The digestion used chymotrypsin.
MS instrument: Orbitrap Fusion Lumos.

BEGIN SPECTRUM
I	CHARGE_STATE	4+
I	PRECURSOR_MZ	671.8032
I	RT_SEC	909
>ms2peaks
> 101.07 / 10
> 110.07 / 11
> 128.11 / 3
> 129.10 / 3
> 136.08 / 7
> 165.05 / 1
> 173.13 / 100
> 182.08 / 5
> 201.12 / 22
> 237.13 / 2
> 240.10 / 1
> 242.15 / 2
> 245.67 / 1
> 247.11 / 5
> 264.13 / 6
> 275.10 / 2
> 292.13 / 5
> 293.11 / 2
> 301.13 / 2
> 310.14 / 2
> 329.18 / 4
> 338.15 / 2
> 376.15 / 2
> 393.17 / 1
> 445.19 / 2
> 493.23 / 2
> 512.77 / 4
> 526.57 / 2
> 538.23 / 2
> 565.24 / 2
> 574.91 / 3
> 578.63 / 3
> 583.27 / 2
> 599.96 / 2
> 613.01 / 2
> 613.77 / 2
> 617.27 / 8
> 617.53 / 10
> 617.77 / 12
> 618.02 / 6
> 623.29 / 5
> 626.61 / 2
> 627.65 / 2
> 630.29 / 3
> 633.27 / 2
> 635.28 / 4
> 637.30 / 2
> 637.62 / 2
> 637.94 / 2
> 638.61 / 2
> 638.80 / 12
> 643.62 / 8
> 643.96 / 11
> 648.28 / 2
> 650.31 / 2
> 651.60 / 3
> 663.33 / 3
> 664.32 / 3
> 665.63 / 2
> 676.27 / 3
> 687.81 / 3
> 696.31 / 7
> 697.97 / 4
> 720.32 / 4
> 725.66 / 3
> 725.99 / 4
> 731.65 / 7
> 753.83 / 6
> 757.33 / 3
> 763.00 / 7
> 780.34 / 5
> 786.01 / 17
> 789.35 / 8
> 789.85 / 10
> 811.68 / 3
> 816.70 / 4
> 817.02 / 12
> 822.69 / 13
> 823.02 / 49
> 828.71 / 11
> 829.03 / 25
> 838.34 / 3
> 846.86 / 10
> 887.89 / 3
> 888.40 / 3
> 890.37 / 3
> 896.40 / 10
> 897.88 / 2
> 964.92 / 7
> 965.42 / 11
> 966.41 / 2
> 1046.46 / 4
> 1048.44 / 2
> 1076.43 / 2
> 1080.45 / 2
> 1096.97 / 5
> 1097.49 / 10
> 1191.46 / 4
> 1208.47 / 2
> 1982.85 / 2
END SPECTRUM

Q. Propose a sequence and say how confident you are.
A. SIQYTYHVDAN(deam)DHDQSRKSQQY, 0.99

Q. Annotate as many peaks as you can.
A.
| m/z | ion |
|---|---|
| 101.07 | imm(Q) |
| 110.07 | imm(H) |
| 136.08 | imm(Y) |
| 173.13 | a2 |
| 182.08 | y1 |
| 201.12 | b2 |
| 237.13 | internal HV |
| 242.15 | internal IQ |
| 292.13 | y2-H2O |
| 293.11 | y2-NH3 |
| 301.13 | internal YH |
| 310.14 | y2 |
| 329.18 | b3 |
| 512.77 | y8 2+ |
| 526.57 | y13 3+ |
| 565.24 | internal YTYH |
| 630.29 | y10-NH3 2+ |
| 638.80 | y10 2+ |
| 643.62 | y16 3+ |
| 643.96 | y16 3+ M+1 |
| 687.81 | y11-NH3 2+ |
| 696.31 | y11 2+ |
| 697.97 | y17 3+ |
| 731.65 | y18 3+ |
| 753.83 | y12 2+ |
| 780.34 | y13-H2O 2+ |
| 786.01 | y19 3+ |
| 789.35 | y13 2+ |
| 789.85 | y13 2+ M+1 |
| 828.71 | y20 3+ |
| 838.34 | y14-NH3 2+ |
| 846.86 | y14 2+ |
| 887.89 | y15-NH3 2+ |
| 896.40 | y15 2+ |
| 964.92 | y16 2+ |
| 965.42 | y16 2+ M+1 |
| 1046.46 | y17 2+ |
| 1096.97 | y18 2+ |

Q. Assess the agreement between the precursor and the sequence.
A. Computed m/z 671.8047, giving -2.3 ppm error.

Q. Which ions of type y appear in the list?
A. y1, y2, y8, y10, y11, y12, y13, y14, y15, y16, y17, y18, y19 and y20.